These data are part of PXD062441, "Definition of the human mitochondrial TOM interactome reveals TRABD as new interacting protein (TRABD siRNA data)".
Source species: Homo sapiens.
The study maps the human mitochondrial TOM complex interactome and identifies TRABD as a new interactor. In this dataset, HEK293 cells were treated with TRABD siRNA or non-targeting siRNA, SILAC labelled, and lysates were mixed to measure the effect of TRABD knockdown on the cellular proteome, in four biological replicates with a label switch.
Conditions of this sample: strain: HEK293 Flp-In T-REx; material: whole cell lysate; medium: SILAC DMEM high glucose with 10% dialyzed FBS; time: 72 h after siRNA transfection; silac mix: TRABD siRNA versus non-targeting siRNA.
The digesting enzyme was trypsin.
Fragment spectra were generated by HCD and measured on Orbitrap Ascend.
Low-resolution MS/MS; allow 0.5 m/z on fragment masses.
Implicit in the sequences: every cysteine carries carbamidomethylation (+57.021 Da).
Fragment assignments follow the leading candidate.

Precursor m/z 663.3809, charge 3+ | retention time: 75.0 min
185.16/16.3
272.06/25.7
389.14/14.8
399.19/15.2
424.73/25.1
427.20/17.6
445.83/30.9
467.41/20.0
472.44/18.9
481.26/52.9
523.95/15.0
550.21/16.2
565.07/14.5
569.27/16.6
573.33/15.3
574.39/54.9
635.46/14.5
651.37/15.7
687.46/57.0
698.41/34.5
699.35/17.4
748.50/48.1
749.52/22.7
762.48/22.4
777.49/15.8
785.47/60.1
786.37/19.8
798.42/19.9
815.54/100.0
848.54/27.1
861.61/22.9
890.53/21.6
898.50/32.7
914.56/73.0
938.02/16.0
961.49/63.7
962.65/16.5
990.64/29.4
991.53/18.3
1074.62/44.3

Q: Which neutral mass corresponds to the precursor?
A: 1987.121 Da, found by subtracting 1.00728 from the m/z and multiplying the difference by 3.

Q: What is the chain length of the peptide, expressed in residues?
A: A total of 18 residues.

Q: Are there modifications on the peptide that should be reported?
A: Yes, the peptide is modified: a heavy SILAC label on R18.

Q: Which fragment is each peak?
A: y1 +R(+10) at 185.16, y3 +LE at 427.20, y4 +F at 574.39, y5 +L at 687.46, y6 +Q at 815.54, y7 +V at 914.56, y9^2 +AL at 550.21, y17^2 at 938.02, b8 at 762.48, b9 +Q at 890.53, b9^2 at 445.83, b10 +A at 961.49, b10^2 at 481.26, b11 +L at 1074.62, b13^2 +VQ at 651.37, y6-NH3 at 798.42, b10-H2O^2 at 472.44, b10+i at 962.65

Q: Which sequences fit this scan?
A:
1. IGGQVHAVQALVQLFLER(+10)	99%